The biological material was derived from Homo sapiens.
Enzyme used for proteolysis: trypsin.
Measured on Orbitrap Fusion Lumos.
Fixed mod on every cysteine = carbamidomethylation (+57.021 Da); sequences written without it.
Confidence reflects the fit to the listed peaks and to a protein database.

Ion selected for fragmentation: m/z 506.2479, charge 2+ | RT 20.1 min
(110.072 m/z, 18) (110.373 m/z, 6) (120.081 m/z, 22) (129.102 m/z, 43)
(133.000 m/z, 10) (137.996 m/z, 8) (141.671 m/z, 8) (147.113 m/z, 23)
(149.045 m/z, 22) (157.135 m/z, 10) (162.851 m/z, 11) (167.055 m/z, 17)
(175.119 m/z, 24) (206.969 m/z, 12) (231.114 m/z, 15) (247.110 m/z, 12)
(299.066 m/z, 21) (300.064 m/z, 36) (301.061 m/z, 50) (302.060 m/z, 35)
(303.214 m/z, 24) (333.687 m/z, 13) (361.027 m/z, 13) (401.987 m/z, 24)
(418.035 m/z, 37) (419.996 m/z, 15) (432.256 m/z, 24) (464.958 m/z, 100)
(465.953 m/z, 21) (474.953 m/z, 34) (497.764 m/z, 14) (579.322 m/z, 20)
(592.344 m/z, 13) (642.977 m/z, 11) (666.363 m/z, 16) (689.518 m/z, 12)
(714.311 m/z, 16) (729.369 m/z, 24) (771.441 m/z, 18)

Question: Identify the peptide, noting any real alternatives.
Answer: (-17.03)-QFSSFEKR
Chance of being right: 99%

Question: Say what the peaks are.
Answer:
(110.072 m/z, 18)[none] (110.373 m/z, 6)[none] (120.081 m/z, 22)[imm(F)] (129.102 m/z, 43)[none]
(133.000 m/z, 10)[none] (137.996 m/z, 8)[none] (141.671 m/z, 8)[none] (147.113 m/z, 23)[none]
(149.045 m/z, 22)[none] (157.135 m/z, 10)[none] (162.851 m/z, 11)[none] (167.055 m/z, 17)[none]
(175.119 m/z, 24)[y1] (206.969 m/z, 12)[none] (231.114 m/z, 15)[a2] (247.110 m/z, 12)[none]
(299.066 m/z, 21)[none] (300.064 m/z, 36)[none] (301.061 m/z, 50)[none] (302.060 m/z, 35)[none]
(303.214 m/z, 24)[y2] (333.687 m/z, 13)[y5++] (361.027 m/z, 13)[none] (401.987 m/z, 24)[none]
(418.035 m/z, 37)[none] (419.996 m/z, 15)[none] (432.256 m/z, 24)[y3] (464.958 m/z, 100)[none]
(465.953 m/z, 21)[none] (474.953 m/z, 34)[none] (497.764 m/z, 14)[none] (579.322 m/z, 20)[y4]
(592.344 m/z, 13)[none] (642.977 m/z, 11)[none] (666.363 m/z, 16)[y5] (689.518 m/z, 12)[none]
(714.311 m/z, 16)[none] (729.369 m/z, 24)[none] (771.441 m/z, 18)[none]

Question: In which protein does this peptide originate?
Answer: Antiviral innate immune response receptor RIG-I (RIGI, O95786), residues 852 to 859.

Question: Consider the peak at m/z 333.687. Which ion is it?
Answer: The annotation at m/z 333.687 is y5++, which stands for the last 5 residues (SFEKR), charge 2+.

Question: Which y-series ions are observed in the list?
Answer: y1, y2, y3, y4 and y5.

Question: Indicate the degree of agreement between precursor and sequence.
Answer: Compared with the calculated m/z (506.2483), the error amounts to -0.9 ppm.